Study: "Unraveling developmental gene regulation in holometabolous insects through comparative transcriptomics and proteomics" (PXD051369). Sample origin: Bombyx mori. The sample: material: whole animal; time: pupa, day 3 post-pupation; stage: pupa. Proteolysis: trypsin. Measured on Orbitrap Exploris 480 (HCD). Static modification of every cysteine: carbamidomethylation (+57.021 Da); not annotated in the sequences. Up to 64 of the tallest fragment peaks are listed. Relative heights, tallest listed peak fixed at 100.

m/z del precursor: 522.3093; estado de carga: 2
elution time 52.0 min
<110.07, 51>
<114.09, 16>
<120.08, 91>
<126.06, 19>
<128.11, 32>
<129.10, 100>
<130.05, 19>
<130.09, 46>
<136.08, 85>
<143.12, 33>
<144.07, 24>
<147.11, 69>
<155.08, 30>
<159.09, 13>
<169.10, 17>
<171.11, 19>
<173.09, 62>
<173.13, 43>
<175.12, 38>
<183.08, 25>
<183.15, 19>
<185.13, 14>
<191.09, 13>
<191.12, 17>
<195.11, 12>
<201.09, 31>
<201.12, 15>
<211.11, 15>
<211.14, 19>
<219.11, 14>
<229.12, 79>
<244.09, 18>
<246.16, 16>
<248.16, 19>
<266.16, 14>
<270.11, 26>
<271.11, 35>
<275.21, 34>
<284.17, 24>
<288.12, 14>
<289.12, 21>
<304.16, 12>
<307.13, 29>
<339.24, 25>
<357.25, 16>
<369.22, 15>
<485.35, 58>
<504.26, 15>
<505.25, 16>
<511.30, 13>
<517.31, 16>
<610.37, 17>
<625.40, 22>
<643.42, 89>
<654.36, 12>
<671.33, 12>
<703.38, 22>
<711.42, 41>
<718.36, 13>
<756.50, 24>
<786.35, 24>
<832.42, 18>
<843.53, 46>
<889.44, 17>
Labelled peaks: {"y(1) +K": 147.11, "y(2) +K": 275.21, "y(4) +PI": 485.35, "y(6) +GT": 643.42, "y(7) +L": 756.50, "y(8) +S": 843.53, "b(2) +EA": 201.09, "b(3) +S": 288.12, "y(1)-H2O": 129.10, "y(1)-NH3": 130.09, "y(6)-H2O": 625.40, "b(2)-H2O": 183.08, "b(3)-H2O": 270.11, "a(2)": 173.09, "internal PIK": 339.24}
Rank 1: EASLGTPIKK - near certain
Modified residues: none
Chemical formula: C46H82N12O15
Calculated monoisotopic mass: 1042.6023 Da
Mass error: +1.7 ppm
Explained intensity: 36%
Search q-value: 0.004
Organism: Bombyx mori
Order taken from the database: E1-A2, G5-T6, P7-I8